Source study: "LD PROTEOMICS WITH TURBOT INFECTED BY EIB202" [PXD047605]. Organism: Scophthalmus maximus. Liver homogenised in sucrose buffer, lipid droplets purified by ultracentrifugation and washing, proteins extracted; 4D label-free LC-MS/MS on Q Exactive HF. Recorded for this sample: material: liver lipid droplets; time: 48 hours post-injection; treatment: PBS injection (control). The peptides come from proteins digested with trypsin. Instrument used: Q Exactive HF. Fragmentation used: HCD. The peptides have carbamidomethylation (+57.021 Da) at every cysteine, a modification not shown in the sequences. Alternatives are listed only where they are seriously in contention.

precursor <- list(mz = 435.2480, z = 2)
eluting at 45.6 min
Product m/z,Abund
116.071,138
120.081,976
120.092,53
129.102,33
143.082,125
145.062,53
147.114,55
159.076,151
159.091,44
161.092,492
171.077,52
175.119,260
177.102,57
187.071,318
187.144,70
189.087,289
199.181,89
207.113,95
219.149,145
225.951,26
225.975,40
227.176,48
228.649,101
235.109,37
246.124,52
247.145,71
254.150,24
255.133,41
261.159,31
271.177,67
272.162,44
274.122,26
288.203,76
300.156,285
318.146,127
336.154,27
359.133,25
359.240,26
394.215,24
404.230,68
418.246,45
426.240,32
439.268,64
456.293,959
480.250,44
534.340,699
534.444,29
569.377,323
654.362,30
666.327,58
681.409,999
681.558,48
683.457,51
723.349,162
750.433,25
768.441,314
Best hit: TSFVFLR [0.99]
Intensity explained: 56%
Backbone bonds with an ion: 5 of 6
Precursor neutral mass: 868.481 Da
Stretches of unproven order: V4-F5
Matched peaks:
681.409  y5+
120.081  F immonium
534.340  y4+
161.092  a2+
768.441  y6+
189.087  b2+
175.119  y1+
219.149  int. FV-CO
318.146  b3-H2O+
207.113  int. SF-CO
288.203  y2+
247.145  int. FV
271.177  y2-NH3+
171.077  b2-H2O+
418.246  y3-NH3+
235.109  int. SF
426.240  prec-H2O++
261.159  int. FL
336.154  b3+
750.433  y6-H2O+
394.215  int. FVF
Likely also present: DALLPALR, charge 2, m/z 434.77; its peaks: b2+ 187.071, b3+ 300.156, y3+ 359.240, y4+ 456.293, y5+ 569.377